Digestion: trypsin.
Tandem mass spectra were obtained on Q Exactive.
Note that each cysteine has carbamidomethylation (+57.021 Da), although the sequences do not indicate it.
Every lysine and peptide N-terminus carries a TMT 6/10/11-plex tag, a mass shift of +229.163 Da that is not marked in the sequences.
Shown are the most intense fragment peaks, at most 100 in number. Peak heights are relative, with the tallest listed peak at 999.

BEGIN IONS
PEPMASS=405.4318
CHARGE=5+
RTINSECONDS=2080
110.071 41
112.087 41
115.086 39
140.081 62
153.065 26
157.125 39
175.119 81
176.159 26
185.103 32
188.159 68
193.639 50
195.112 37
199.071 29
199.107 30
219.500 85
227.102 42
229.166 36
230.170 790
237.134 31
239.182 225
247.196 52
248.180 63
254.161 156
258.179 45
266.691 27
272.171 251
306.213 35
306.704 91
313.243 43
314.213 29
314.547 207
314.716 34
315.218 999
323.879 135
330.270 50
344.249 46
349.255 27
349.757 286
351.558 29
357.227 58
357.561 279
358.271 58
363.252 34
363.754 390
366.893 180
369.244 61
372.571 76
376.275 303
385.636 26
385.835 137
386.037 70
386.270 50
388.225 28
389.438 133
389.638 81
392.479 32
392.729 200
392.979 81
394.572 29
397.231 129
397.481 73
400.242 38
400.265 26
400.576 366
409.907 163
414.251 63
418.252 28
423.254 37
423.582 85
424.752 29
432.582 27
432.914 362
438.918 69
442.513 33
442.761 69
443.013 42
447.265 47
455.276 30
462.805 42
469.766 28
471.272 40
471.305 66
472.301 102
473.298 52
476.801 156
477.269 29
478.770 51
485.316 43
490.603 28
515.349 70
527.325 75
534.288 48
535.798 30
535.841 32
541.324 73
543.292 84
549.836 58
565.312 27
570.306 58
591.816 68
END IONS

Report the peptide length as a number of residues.
10 residues.

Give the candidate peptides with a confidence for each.
RKPEEES(ph)PRK
ID confidence: very high, 99%

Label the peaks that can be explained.
315.218  y3++
230.170  intact tag
363.754  b2-NH3++
376.275  y1
366.893  b5+++
409.907  b6+++
476.801  b4-NH3++
385.835  parent-H3PO4^5
323.879  b4+++
306.704  y3-NH3++
543.292  y7-H3PO4++
541.324  b5-NH3++
515.349  y2-NH3
386.037  parent-H3PO4^5 isotope
591.816  y8-H3PO4++
414.251  y5-H3PO4++
549.836  b5++
478.770  y6-H3PO4++
193.639  b1++
386.270  b1
258.179  y2-NH3++
485.316  b4++
112.087  Imm-R-NH3
266.691  y2++

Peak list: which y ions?
y1, y2 and y3.

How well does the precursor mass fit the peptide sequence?
Theoretical m/z = 405.4319, thus error = -0.3 ppm.

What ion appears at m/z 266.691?
Assignment for m/z 266.691: y2++, i.e. the last 2 residues (RK), charge 2+.

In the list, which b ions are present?
b1, b4, b5 and b6.